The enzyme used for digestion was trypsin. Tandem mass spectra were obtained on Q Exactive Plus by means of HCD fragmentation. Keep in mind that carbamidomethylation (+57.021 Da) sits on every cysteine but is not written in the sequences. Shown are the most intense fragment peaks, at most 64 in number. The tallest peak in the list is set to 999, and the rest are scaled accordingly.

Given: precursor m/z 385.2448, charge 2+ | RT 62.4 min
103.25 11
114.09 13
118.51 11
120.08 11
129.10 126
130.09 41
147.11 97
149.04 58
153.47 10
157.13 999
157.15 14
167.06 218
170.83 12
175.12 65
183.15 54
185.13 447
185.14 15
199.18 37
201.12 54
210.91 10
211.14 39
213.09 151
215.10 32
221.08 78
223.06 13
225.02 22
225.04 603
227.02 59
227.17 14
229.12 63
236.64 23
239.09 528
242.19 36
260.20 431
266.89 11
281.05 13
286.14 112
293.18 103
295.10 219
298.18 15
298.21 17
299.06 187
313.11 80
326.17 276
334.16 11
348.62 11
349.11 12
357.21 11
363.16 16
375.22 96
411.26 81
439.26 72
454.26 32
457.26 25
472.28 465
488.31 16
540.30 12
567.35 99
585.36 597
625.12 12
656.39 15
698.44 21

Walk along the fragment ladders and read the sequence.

In neutral form, the 2+ precursor at m/z 385.2448 has a mass of 768.475 Da.

From the C-terminus, the y series, with water plus one proton (19.018) as its origin:
y1 147.11: +128.09 = K
y2 260.20: +113.09 = L/I
y3 375.22: +115.02 = D
y4 472.28: +97.06 = P
y5 585.36: +113.08 = L/I
y6 698.44: +113.08 = L/I
The whole peptide (MH+) lies 71.04 above the last y ion, matching A

b fragments, read from the N-terminus, starting with one proton (1.007):
b2 185.13: +184.12 = possibly A + L/I
b3 298.21: +113.08 = L/I

The spectrum matches AILPDLK, whose calculated mass is 768.475 Da. Telling L from I takes more than these masses.

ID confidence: high
Matched peaks: 147.11 y1 | 260.20 y2 | 375.22 y3 | 472.28 y4 | 236.64 y4++ | 585.36 y5 | 293.18 y5++ | 698.44 y6 | 185.13 b2 | 298.21 b3 | 129.10 y1-H2O | 130.09 y1-NH3 | 242.19 y2-H2O | 357.21 y3-H2O | 454.26 y4-H2O | 567.35 y5-H2O | 157.13 a2 | 183.15 internal LP-CO | 199.18 internal IL-CO | 201.12 internal DL-CO | 211.14 internal LP | 213.09 internal PD | 227.17 internal IL | 229.12 internal DL | 326.17 internal LPD | 439.26 internal ILPD